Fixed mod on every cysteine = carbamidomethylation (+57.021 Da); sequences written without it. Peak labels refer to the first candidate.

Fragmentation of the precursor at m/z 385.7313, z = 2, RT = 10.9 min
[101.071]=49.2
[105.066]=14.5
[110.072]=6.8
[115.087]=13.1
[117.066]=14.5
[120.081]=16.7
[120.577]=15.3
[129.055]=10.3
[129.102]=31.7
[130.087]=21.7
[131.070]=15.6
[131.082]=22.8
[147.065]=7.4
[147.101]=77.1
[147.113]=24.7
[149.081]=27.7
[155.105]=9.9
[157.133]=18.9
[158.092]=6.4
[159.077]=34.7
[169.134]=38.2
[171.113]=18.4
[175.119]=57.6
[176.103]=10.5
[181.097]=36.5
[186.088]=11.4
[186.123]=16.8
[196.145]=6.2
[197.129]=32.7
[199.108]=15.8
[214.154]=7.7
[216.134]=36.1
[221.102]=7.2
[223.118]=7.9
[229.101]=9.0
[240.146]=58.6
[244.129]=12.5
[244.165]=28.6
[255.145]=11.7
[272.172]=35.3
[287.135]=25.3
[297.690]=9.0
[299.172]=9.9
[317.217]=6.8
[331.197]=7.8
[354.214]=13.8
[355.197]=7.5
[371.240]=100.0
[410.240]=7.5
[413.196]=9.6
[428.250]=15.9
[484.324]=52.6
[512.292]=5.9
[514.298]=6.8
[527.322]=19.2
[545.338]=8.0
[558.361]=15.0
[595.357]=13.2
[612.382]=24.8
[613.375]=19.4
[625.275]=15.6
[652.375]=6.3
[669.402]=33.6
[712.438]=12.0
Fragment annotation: 371.240 is y3, 175.119 is y1, 484.324 is y4, 101.071 is imm(Q), 159.077 is b2, 669.402 is y6, 287.135 is b3, 612.382 is y5, 131.082 is a2, 354.214 is y3-17, 595.357 is y5-17, 299.172 is int. GQL, 158.092 is y1-17, 652.375 is y6-17
ID: TGQLPVR
P(correct): 0.98
PTMs: none | Cleavages seen: 5 of 6 | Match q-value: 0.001 | From protein: Dynein axonemal heavy chain 7 (CHLRE_05g244250v5, A0A2K3DSC5)

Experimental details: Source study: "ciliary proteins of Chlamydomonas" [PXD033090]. Organism(s): Chlamydomonas reinhardtii. Protein digestion was performed with trypsin. Acquired on Q Exactive HF with HCD.